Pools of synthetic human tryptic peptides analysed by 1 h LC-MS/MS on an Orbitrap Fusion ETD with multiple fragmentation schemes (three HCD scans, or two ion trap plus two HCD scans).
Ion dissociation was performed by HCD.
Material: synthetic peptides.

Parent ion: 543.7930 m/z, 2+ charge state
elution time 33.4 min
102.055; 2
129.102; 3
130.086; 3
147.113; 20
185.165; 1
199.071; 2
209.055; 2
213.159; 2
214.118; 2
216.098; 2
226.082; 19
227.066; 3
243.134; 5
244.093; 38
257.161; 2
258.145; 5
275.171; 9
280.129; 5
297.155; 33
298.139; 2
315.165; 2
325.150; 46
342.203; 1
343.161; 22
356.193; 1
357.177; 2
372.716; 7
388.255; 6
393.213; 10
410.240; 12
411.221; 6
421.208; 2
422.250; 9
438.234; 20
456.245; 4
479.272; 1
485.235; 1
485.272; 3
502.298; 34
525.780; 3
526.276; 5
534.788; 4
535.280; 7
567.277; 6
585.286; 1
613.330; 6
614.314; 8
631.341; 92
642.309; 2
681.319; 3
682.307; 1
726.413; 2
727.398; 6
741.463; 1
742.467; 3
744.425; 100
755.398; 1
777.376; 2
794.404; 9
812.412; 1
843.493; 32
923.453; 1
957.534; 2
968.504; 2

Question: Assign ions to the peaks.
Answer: {"147.113": "y1", "275.171": "y2", "388.255": "y3", "502.298": "y4", "631.341": "y5", "744.425": "y6", "372.716": "y6^2", "843.493": "y7", "422.250": "y7^2", "957.534": "y8", "479.272": "y8^2", "244.093": "b2", "343.161": "b3", "456.245": "b4", "585.286": "b5", "812.412": "b7", "129.102": "y1-H2O", "130.086": "y1-NH3", "257.161": "y2-H2O", "258.145": "y2-NH3", "485.272": "y4-NH3", "613.330": "y5-H2O", "614.314": "y5-NH3", "726.413": "y6-H2O", "727.398": "y6-NH3", "226.082": "b2-H2O", "227.066": "b2-NH3", "325.150": "b3-H2O", "438.234": "b4-H2O", "567.277": "b5-H2O", "681.319": "b6-H2O", "682.307": "b6-NH3", "794.404": "b7-H2O", "923.453": "b8-NH3", "102.055": "a1", "216.098": "a2", "315.165": "a3", "534.788": "precursor-H2O^2", "535.280": "precursor-NH3^2", "185.165": "internal VL-CO", "213.159": "internal VL", "214.118": "internal NV", "243.134": "internal LE", "342.203": "internal VLE", "356.193": "internal NLQ", "357.177": "internal LEN", "485.235": "internal ENLQ"}

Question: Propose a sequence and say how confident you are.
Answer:
* ENVLENLQK - 99%

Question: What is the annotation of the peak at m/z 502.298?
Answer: That peak, m/z 502.298, is y4: the last 4 residues (NLQK), charge 1+.

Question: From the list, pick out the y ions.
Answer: y1, y2, y3, y4, y5, y6, y7 and y8.

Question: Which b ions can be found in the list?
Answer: b2, b3, b4, b5 and b7.

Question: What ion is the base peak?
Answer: m/z 744.425 is y6: the last 6 residues (LENLQK), charge 1+.